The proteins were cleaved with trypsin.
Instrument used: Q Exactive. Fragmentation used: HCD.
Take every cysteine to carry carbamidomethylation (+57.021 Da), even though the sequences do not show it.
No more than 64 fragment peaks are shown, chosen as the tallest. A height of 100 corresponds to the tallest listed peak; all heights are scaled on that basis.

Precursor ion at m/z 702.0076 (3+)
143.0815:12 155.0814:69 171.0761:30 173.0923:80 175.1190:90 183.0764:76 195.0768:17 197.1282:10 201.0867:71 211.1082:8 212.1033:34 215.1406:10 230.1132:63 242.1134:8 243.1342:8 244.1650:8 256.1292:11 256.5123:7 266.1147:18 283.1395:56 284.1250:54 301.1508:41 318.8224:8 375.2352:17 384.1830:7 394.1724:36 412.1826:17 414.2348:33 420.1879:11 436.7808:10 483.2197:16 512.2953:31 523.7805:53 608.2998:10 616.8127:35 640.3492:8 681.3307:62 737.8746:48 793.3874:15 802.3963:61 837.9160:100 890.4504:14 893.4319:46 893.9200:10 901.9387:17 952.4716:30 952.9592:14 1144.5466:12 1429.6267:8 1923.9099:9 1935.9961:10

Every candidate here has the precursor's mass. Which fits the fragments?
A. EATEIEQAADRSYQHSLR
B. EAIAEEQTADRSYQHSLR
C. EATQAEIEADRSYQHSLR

C
In terms of matched b and y ions, the counts are 10 for A, 9 for B and 14 for C.

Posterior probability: 0.99
Fragment ions:
m/z 175.1190: y1
m/z 375.2352: y3
m/z 512.2953: y4
m/z 640.3492: y5
m/z 890.4504: y7
m/z 523.7805: y8++
m/z 616.8127: y10++
m/z 681.3307: y11++
m/z 737.8746: y12++
m/z 802.3963: y13++
m/z 837.9160: y14++
m/z 901.9387: y15++
m/z 952.4716: y16++
m/z 201.0867: b2
m/z 1144.5466: y9-NH3
m/z 608.2998: y10-NH3++
m/z 793.3874: y13-H2O++
m/z 893.4319: y15-NH3++
m/z 183.0764: b2-H2O
m/z 284.1250: b3-H2O
m/z 412.1826: b4-H2O
m/z 483.2197: b5-H2O
m/z 173.0923: a2
m/z 212.1033: int. TQ-H2O
m/z 215.1406: int. EI-CO
m/z 230.1132: int. TQ
m/z 243.1342: int. EI
m/z 283.1395: int. ATQ-H2O
m/z 301.1508: int. ATQ